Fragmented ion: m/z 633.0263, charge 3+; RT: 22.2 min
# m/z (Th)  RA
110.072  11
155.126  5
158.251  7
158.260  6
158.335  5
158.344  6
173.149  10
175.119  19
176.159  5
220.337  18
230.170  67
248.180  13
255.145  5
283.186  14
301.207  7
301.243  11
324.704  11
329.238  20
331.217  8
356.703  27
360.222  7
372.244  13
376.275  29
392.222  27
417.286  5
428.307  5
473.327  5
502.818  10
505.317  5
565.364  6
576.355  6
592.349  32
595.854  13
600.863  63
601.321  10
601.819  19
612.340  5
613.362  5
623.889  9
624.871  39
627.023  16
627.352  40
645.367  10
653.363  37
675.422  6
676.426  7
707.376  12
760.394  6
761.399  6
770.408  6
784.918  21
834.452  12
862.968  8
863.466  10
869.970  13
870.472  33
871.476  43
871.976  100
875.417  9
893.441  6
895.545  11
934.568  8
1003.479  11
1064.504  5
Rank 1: [+229.1629]-VFK[+229.1629]GNGEDSEK[+229.1629]
Confidence: high
Not ruled out: none found
PTMs: a TMT 6/10/11-plex tag on the N-terminus, a TMT 6/10/11-plex tag on K3 and a TMT 6/10/11-plex tag on K11 | Calculated monoisotopic mass: 1896.0561 Da | Precursor error: +0.5 ppm | Matched intensity: 33% | Cleavages seen: 7 of 10 | Source protein: sulfate adenylyltransferase (sat, A0A6P1ZKR7) | Location: 133-143 | Species: Oceanidesulfovibrio marinus
Annotation:
- 230.170: tag ion
- 301.243: a1
- 329.238: b1
- 376.275: y1
- 417.286: b3++
- 502.818: b5++
- 505.317: y2
- 592.349: y3
- 595.854: b7++
- 627.023: parent-H2O+++
- 627.352: parent-NH3+++
- 653.363: b8++
- 707.376: y4
- 761.399: b10++
- 784.918: y10++
- 893.441: y6
- 1064.504: y8

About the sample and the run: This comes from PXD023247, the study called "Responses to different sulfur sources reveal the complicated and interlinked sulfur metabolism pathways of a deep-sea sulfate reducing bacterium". The sample is from Oceanidesulfovibrio marinus. The sample: run type: fraction series; strain: CS1; material: cells. Cleavage enzyme: trypsin. Run on Q Exactive Plus, fragmented with HCD.